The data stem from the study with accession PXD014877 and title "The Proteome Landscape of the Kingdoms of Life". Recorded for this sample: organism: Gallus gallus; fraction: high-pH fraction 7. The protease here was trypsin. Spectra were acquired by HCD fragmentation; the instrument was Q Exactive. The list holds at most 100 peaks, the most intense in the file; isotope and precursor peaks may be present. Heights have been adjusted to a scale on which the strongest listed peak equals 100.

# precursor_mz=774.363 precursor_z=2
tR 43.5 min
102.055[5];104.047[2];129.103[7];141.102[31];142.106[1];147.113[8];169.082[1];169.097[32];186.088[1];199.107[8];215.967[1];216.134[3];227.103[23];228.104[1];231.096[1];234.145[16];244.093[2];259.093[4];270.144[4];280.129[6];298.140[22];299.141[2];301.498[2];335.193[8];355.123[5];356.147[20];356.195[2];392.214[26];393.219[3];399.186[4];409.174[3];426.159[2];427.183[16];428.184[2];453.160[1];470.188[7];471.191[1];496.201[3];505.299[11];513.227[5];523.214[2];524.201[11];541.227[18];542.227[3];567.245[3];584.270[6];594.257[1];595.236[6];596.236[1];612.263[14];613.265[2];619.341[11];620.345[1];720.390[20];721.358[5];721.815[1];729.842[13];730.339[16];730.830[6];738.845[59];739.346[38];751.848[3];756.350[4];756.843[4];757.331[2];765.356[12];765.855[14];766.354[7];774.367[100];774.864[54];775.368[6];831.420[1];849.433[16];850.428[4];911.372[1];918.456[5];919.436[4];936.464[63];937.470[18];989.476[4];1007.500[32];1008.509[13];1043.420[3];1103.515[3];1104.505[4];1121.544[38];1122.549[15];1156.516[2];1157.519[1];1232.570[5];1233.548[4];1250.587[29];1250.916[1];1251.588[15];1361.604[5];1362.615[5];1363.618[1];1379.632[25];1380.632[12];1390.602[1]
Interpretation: APEENASETNLGTSK (0.99)
Elemental formula: C62H102N18O28; Calculated mass: 1546.7111 Da; Protein: Peroxisomal targeting signal 1 receptor (PEX5, Q5ZMQ9); Taxon: Gallus gallus; Residues whose order the peaks leave open: none
Annotation:
102.055 imm. E
129.103 y1-18
141.102 a2
142.106 a2 iso1
147.113 y1
169.097 b2
186.088 internal NA
199.107 internal PE-28
216.134 y2-18
227.103 internal PE
228.104 internal PE iso1
231.096 internal ET
234.145 y2
244.093 internal EN
259.093 internal EE
270.144 a3
280.129 b3-18
298.140 b3
299.141 b3 iso1
335.193 y3
356.147 internal PEE
392.214 y4
393.219 y4 iso1
399.186 a4
409.174 b4-18
427.183 b4
428.184 b4 iso1
470.188 internal PEEN
471.191 internal PEEN iso1
505.299 y5
523.214 b5-18
524.201 b5-17
541.227 b5
542.227 b5 iso1
584.270 a6
594.257 b6-18
595.236 b6-17
596.236 b6-17 iso1
612.263 b6
613.265 b6 iso1
619.341 y6
620.345 y6 iso1
720.390 y7
729.842 y14-18^2
730.339 y14-17^2
738.845 y14^2
739.346 y14^2 iso1
765.356 precursor-18^2
765.855 precursor-17^2
766.354 precursor-17^2 iso1
774.367 precursor^2
774.864 precursor^2 iso1
775.368 precursor^2 iso2
831.420 y8-18
849.433 y8
911.372 b9-18
918.456 y9-18
919.436 y9-17
936.464 y9
937.470 y9 iso1
1007.500 y10
1008.509 y10 iso1
1043.420 b10
1121.544 y11
1122.549 y11 iso1
1156.516 b11
1157.519 b11 iso1
1232.570 y12-18
1250.587 y12
1251.588 y12 iso1
1362.615 y13-17
1363.618 y13-17 iso1
1379.632 y13
1380.632 y13 iso1